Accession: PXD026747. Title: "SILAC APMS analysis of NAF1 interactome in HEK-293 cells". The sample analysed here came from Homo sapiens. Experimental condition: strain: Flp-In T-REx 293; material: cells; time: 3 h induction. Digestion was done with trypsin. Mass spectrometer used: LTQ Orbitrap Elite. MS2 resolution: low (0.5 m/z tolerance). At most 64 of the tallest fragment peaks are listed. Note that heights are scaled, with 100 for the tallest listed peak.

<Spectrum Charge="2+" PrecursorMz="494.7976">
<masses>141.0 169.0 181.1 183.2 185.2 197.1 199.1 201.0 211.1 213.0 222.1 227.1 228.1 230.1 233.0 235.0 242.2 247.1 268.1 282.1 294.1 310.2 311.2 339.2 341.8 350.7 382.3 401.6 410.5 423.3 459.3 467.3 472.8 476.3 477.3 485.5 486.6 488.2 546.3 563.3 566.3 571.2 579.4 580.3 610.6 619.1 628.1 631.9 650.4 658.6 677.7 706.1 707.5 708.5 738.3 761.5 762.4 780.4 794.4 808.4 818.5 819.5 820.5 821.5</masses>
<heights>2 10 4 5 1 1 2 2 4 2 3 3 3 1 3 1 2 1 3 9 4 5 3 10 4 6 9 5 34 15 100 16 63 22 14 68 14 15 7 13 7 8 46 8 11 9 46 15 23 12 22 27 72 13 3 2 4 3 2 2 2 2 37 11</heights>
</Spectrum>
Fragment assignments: y1 (181.1), y2 (310.2), y3 (423.3), y5 (579.4), y6 (650.4), y7 (707.5), y8 (820.5), y9 2+ (459.3), b2 (169.0), b3 (282.1), b4 (339.2), b6 (467.3), b7 (566.3), b9 (808.4), parent-H2O 2+ (485.5), y5 isotope (580.3), y7 isotope (708.5), y8 isotope (821.5)
Possible peptides:
- APLGAGVIER[+6.0201], 0.99
Calculated mass: 987.5809 Da
Explained intensity: 52%
Backbone bonds with an ion: 9 of 9
Species: Homo sapiens
Observed mass: 987.581 Da